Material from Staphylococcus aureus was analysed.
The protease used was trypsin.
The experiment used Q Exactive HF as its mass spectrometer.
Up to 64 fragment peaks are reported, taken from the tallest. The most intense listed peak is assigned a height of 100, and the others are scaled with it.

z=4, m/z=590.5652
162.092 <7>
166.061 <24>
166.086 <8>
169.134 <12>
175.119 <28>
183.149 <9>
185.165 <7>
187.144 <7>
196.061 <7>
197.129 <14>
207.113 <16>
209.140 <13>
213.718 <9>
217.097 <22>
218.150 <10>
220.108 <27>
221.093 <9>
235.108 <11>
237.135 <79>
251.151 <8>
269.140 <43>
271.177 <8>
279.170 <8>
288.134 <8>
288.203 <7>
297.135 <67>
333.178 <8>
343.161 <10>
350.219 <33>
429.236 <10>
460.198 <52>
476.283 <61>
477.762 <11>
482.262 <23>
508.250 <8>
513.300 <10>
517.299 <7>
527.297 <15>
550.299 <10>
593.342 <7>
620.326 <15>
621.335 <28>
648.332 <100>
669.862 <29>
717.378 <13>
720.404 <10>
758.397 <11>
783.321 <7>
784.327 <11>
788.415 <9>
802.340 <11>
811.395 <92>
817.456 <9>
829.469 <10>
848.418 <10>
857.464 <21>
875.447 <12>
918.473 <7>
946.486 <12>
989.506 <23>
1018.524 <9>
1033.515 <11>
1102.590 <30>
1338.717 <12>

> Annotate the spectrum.
175.119  y1
288.203  y2
476.283  y4
648.332  y6
811.395  y7
237.135  b2
350.219  b3
550.299  b5
720.404  b7
857.464  b8
429.236  b8 2+
477.762  b9 2+
527.297  b10 2+
1338.717  b13
669.862  b13 2+
271.177  y2-NH3
209.140  a2
829.469  a8
169.134  PV-CO internal
197.129  PV internal
221.093  YG internal
251.151  HL internal
482.262  PVIGD internal

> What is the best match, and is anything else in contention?
1) VHLAEIGHPVIGDPLYGDSTLR | 0.99

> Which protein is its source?
RNA pseudouridylate synthase (G0X96_09475, A0A6G4J332), residues 226 to 247; the same sequence is also encoded elsewhere (other genes: 5).

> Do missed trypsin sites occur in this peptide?
None were missed.

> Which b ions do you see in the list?
b2, b3, b5, b7, b8, b9, b10 and b13.